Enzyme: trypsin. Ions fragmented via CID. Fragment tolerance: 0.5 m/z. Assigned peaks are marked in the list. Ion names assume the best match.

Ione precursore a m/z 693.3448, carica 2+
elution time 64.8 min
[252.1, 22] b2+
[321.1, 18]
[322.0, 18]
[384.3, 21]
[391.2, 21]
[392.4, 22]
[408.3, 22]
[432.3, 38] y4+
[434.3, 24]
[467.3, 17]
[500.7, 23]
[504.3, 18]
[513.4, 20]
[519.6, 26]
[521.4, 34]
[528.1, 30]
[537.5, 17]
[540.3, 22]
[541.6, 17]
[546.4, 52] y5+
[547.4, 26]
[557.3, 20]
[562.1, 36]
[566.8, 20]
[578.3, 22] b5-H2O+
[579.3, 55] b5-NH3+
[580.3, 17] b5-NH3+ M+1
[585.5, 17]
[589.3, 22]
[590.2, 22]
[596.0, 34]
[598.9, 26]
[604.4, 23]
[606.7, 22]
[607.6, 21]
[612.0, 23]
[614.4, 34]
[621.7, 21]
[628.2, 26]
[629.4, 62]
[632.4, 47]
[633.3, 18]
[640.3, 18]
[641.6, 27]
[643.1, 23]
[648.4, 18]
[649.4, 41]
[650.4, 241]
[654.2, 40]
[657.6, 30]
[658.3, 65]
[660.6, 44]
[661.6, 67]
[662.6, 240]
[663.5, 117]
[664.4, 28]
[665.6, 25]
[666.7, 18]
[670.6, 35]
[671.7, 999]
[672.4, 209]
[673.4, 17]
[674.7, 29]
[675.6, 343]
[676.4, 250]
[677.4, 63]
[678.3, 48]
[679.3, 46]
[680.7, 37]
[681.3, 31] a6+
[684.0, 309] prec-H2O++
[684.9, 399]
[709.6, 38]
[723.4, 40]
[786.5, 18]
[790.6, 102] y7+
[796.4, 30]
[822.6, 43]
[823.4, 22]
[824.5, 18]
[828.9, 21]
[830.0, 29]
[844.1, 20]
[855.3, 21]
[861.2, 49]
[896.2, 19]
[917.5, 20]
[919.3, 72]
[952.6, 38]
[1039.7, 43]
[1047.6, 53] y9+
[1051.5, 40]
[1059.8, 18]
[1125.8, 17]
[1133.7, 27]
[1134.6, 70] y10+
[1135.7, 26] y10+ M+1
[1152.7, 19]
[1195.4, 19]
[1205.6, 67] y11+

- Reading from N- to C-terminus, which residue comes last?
  It is lysine (K).

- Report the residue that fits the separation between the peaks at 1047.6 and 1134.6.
  The gap amounts to 87.0; the matching residue is serine (S) at residue mass 87.0.

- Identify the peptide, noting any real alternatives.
    [Carbamyl]-HASQELMNTIAK - probable